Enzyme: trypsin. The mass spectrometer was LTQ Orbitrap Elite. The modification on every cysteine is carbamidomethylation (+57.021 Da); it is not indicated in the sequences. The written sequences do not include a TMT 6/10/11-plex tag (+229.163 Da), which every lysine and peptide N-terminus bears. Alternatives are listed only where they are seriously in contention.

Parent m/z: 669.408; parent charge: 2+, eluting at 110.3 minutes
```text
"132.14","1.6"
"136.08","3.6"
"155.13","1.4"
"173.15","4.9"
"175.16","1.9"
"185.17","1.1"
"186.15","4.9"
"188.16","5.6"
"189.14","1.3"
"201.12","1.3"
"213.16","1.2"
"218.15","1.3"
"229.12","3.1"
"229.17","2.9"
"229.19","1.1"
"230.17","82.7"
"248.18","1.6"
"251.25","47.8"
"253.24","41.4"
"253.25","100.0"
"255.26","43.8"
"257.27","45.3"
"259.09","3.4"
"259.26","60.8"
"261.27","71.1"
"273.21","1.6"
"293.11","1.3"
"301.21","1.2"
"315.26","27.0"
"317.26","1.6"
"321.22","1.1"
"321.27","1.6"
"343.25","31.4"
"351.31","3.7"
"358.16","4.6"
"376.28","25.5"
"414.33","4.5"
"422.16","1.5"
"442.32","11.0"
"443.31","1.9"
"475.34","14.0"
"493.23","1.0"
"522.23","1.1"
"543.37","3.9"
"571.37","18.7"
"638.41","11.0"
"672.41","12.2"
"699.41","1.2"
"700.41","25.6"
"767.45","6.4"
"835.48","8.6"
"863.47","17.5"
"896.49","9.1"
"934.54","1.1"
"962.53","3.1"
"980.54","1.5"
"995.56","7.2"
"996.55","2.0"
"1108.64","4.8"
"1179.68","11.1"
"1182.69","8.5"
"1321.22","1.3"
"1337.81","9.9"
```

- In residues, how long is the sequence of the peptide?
  Peptide length = 7 residues.

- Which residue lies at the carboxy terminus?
  Lysine (K)

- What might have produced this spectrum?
  LVEEYVK
Match confidence: 0.99

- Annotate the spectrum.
  cleaved tag (230.17), b1 (343.25), a1 (315.26), b4 (700.41), y1 (376.28), b3 (571.37), b5 (863.47), y2 (475.34), a4 (672.41), b2 (442.32), y3 (638.41), p (1337.81), y5 (896.49), a5 (835.48), y6 (995.56), y4 (767.45), internal VEE (358.16), a2 (414.33), a3 (543.37), imm. Y (136.08), b6 (962.53), internal EEY (422.16)